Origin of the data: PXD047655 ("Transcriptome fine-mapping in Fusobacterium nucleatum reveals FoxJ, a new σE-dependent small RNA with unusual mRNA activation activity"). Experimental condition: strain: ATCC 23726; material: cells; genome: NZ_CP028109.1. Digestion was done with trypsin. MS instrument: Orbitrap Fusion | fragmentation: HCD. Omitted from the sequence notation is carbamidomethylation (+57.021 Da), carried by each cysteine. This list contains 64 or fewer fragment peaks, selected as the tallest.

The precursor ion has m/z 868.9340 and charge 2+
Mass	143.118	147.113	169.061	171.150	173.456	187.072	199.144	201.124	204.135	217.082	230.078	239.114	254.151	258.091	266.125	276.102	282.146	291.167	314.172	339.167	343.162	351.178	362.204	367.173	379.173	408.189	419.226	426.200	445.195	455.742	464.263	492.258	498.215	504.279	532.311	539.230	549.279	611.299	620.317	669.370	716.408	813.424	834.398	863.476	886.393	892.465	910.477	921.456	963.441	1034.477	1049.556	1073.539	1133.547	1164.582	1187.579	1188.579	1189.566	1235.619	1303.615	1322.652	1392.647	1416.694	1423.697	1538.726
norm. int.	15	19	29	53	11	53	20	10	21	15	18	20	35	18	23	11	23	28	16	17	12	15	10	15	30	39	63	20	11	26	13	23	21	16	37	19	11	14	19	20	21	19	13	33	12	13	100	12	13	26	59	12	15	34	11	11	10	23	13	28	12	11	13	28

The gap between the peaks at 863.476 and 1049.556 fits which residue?
They sit 186.080 apart, and that matches tryptophan (W) (residue mass 186.079).

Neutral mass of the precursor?
A neutral mass of 1735.853 Da follows from (m/z − 1.00728) × 2.

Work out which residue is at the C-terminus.
Lysine (K).

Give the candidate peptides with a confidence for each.
VVDTSADWFNIRGEK
Assignment confidence: 99%

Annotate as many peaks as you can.
ion	m/z
y_1	147.113
y_6	716.408
y_7	863.476
y_8	1049.556
y_9	1164.582
y_10	1235.619
y_11	1322.652
y_12	1423.697
y_13	1538.726
b_2	199.144
b_3	314.172
a_2	171.150

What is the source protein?
Autotransporter domain-containing protein (HMPREF0397_1668, D5REN3), residues 56 to 70.

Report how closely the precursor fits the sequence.
The computed m/z is 868.9338; the error is therefore +0.3 ppm.

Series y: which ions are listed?
y1, y6, y7, y8, y9, y10, y11, y12 and y13.